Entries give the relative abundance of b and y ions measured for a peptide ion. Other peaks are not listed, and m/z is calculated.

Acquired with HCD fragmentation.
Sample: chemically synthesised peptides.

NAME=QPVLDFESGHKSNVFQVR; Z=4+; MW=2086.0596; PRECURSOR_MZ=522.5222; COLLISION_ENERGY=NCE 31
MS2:
productMz 175.119 rel 18 id y1 / productMz 226.119 rel 2 id b2 / productMz 274.187 rel 16 id y2 / productMz 275.161 rel 10 id y4²⁺ / productMz 325.187 rel 2 id b3
productMz 391.216 rel 2 id y10³⁺ / productMz 402.246 rel 53 id y3 / productMz 420.227 rel 6 id y11³⁺ / productMz 463.241 rel 5 id y12³⁺ / productMz 489.280 rel 9 id y8²⁺
productMz 512.264 rel 23 id y13³⁺ / productMz 549.314 rel 89 id y4 / productMz 550.606 rel 25 id y14³⁺ / productMz 553.298 rel 2 id b5 / productMz 557.809 rel 27 id y9²⁺
productMz 586.320 rel 23 id y10²⁺ / productMz 588.301 rel 29 id y15³⁺ / productMz 621.323 rel 20 id y16³⁺ / productMz 629.836 rel 100 id y11²⁺ / productMz 648.383 rel 10 id y5
productMz 694.357 rel 57 id y12²⁺ / productMz 700.366 rel 3 id b6 / productMz 762.426 rel 13 id y6 / productMz 767.892 rel 39 id y13²⁺ / productMz 825.405 rel 65 id y14²⁺
productMz 849.458 rel 41 id y7 / productMz 881.947 rel 13 id y15²⁺ / productMz 931.481 rel 3 id y16²⁺ / productMz 977.553 rel 20 id y8
END

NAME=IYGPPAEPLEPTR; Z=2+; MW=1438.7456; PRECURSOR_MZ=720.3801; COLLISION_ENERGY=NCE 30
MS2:
productMz 175.119 rel 2 id y1 / productMz 277.155 rel 6 id b2 / productMz 334.176 rel 7 id b3 / productMz 373.219 rel 18 id y3 / productMz 502.262 rel 3 id y4
productMz 505.269 rel 14 id y9²⁺ / productMz 553.796 rel 100 id y10²⁺ / productMz 582.306 rel 12 id y11²⁺ / productMz 663.838 rel 3 id y12²⁺ / productMz 712.399 rel 62 id y6
productMz 728.361 rel 3 id b7 / productMz 841.441 rel 14 id y7 / productMz 912.479 rel 14 id y8 / productMz 1009.531 rel 72 id y9 / productMz 1106.584 rel 11 id y10
productMz 1163.605 rel 39 id y11 / productMz 1164.594 rel 7 id b11 / productMz 1326.669 rel 3 id y12
END

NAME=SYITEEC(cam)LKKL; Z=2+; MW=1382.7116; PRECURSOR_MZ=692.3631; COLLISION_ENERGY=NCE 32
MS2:
productMz 251.103 rel 100 id b2 / productMz 260.197 rel 26 id y2 / productMz 364.187 rel 14 id b3 / productMz 388.292 rel 17 id y3 / productMz 460.250 rel 2 id y7²⁺
productMz 465.234 rel 9 id b4 / productMz 501.376 rel 5 id y4 / productMz 510.773 rel 18 id y8²⁺ / productMz 567.315 rel 31 id y9²⁺ / productMz 594.277 rel 2 id b5
productMz 648.847 rel 6 id y10²⁺ / productMz 661.407 rel 12 id y5 / productMz 723.320 rel 2 id b6 / productMz 790.449 rel 19 id y6 / productMz 919.492 rel 25 id y7
productMz 1020.539 rel 93 id y8 / productMz 1133.623 rel 35 id y9
END